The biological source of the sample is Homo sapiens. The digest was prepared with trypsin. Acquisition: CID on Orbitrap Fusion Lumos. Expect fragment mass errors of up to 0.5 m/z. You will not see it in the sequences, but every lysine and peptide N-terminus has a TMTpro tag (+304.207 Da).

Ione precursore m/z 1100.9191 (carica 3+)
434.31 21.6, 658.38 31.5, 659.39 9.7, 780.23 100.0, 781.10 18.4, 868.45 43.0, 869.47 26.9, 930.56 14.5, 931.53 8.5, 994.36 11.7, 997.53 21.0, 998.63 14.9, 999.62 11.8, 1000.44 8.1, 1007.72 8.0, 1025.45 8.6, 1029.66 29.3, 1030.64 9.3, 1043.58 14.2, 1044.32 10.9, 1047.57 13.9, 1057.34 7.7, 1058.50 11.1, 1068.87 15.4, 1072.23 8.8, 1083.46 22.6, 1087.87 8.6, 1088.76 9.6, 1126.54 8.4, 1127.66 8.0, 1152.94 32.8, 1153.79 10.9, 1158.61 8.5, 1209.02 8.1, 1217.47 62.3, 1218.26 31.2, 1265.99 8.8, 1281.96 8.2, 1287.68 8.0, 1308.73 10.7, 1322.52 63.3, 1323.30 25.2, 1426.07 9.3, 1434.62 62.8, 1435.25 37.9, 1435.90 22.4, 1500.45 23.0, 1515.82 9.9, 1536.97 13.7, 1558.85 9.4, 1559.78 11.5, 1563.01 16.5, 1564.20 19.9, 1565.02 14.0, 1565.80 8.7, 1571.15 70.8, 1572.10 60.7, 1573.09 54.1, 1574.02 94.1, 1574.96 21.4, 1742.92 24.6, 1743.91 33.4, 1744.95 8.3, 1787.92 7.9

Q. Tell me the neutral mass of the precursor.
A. The value is 3299.735 Da, the product of (m/z − 1.00728) and 3.

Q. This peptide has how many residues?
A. A total of 23 residues.

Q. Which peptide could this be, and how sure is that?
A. EPTQAVVEEQVLDKEEPLPEEQR
Certainty: 99%

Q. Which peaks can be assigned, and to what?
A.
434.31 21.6 [b1], 658.38 31.5 [y5], 659.39 9.7 [y5 iso1], 780.23 100.0 [y10(2+)], 781.10 18.4 [n/a], 868.45 43.0 [y7], 869.47 26.9 [y7 iso1], 930.56 14.5 [b6], 931.53 8.5 [b6 iso1], 994.36 11.7 [n/a], 997.53 21.0 [y8], 998.63 14.9 [y8 iso1], 999.62 11.8 [n/a], 1000.44 8.1 [n/a], 1007.72 8.0 [y14(2+)], 1025.45 8.6 [n/a], 1029.66 29.3 [b7], 1030.64 9.3 [b7 iso1], 1043.58 14.2 [n/a], 1044.32 10.9 [n/a], 1047.57 13.9 [n/a], 1057.34 7.7 [n/a], 1058.50 11.1 [n/a], 1068.87 15.4 [n/a], 1072.23 8.8 [y15(2+)], 1083.46 22.6 [n/a], 1087.87 8.6 [n/a], 1088.76 9.6 [n/a], 1126.54 8.4 [y9], 1127.66 8.0 [n/a], 1152.94 32.8 [b15(2+)], 1153.79 10.9 [n/a], 1158.61 8.5 [b8], 1209.02 8.1 [n/a], 1217.47 62.3 [b16(2+)], 1218.26 31.2 [n/a], 1265.99 8.8 [b17(2+)], 1281.96 8.2 [n/a], 1287.68 8.0 [b9], 1308.73 10.7 [n/a], 1322.52 63.3 [b18(2+)], 1323.30 25.2 [n/a], 1426.07 9.3 [n/a], 1434.62 62.8 [y22(2+)], 1435.25 37.9 [b20(2+)], 1435.90 22.4 [n/a], 1500.45 23.0 [n/a], 1515.82 9.9 [n/a], 1536.97 13.7 [n/a], 1558.85 9.4 [y10], 1559.78 11.5 [n/a], 1563.01 16.5 [n/a], 1564.20 19.9 [b22(2+)], 1565.02 14.0 [n/a], 1565.80 8.7 [n/a], 1571.15 70.8 [n/a], 1572.10 60.7 [n/a], 1573.09 54.1 [n/a], 1574.02 94.1 [n/a], 1574.96 21.4 [n/a], 1742.92 24.6 [b13], 1743.91 33.4 [n/a], 1744.95 8.3 [n/a], 1787.92 7.9 [n/a]

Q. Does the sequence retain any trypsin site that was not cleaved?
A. 1, namely after K14.

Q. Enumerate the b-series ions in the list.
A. b1, b6, b7, b8, b9, b13, b15, b16, b17, b18, b20 and b22.